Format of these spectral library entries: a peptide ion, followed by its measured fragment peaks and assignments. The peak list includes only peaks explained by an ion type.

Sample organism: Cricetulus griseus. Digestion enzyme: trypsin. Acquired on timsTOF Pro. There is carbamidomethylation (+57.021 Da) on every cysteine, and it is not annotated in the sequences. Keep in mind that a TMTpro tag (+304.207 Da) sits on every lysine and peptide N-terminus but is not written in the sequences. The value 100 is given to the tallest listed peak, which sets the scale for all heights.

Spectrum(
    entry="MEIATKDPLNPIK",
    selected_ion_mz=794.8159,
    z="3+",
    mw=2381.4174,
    data=[
    (436.258, 2.2, "b1"),
    (451.318, 11.6, "y1"),
    (564.404, 7.3, "y2"),
    (565.299, 4.0, "b2"),
    (661.455, 21.4, "y3"),
    (678.384, 3.7, "b3"),
    (749.417, 4.2, "b4"),
    (775.499, 8.7, "y4"),
    (789.140, 4.4, "parent-17(3+)"),
    (985.636, 12.1, "y6"),
    (1397.795, 35.6, "b7"),
    (1579.936, 5.0, "a9"),
    (1607.934, 8.0, "b9"),
    (1705.049, 2.6, "y10"),
    (1721.976, 23.4, "b10"),
    (2382.417, 100.0, "parent")
]
)
Confidence in the match: 0.99

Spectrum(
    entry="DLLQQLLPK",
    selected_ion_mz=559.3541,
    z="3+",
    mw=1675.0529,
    data=[
    (101.072, 7.6, "immonium Q"),
    (420.241, 36.6, "b1"),
    (451.319, 28.5, "y1"),
    (505.330, 16.6, "a2"),
    (533.324, 100.0, "b2"),
    (548.370, 88.5, "y2"),
    (572.369, 5.1, "y7(2+)"),
    (618.411, 10.7, "a3"),
    (646.407, 97.9, "b3"),
    (661.452, 8.0, "y3"),
    (746.467, 12.9, "a4"),
    (774.465, 51.6, "b4"),
    (874.528, 6.4, "a5"),
    (902.527, 17.1, "b5")
]
)
Confidence in the match: 0.99

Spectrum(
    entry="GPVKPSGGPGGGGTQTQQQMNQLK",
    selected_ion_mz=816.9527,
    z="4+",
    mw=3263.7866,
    data=[
    (374.151, 12.0, "QMN internal"),
    (451.317, 65.5, "y1"),
    (558.352, 12.5, "b3"),
    (564.398, 48.6, "y2"),
    (616.385, 15.4, "b7(2+)"),
    (692.459, 34.0, "y3"),
    (721.944, 10.5, "b10(2+)"),
    (806.505, 59.8, "y4"),
    (937.543, 35.4, "y5"),
    (962.658, 17.4, "a4"),
    (964.029, 10.8, "b16-17(2+)"),
    (990.660, 90.7, "b4"),
    (1048.580, 16.7, "y6-17"),
    (1065.601, 13.8, "y6"),
    (1288.778, 51.4, "b8"),
    (1499.875, 41.7, "b11"),
    (1556.911, 48.1, "b12"),
    (1613.920, 34.6, "b13"),
    (1714.958, 72.5, "b14"),
    (1843.036, 100.0, "b15"),
    (1944.068, 40.4, "b16"),
    (2072.135, 21.1, "b17"),
    (2200.208, 26.9, "b18"),
    (2328.242, 35.2, "b19")
]
)
Confidence in the match: 0.99

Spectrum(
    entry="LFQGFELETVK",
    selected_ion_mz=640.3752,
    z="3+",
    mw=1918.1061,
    data=[
    (120.083, 100.0, "immonium F"),
    (277.117, 4.2, "FE internal"),
    (418.300, 17.7, "b1"),
    (451.318, 29.6, "y1"),
    (537.373, 2.8, "a2"),
    (550.384, 11.5, "y2"),
    (565.367, 25.3, "b2"),
    (633.428, 1.9, "y3-18"),
    (651.433, 15.5, "y3"),
    (693.424, 13.9, "b3"),
    (733.417, 2.6, "b4-17"),
    (750.444, 48.5, "b4"),
    (780.476, 10.1, "y4"),
    (869.521, 5.8, "a5"),
    (875.547, 1.7, "y5-18"),
    (897.509, 16.9, "b5"),
    (1026.556, 12.3, "b6")
]
)
Confidence in the match: 0.99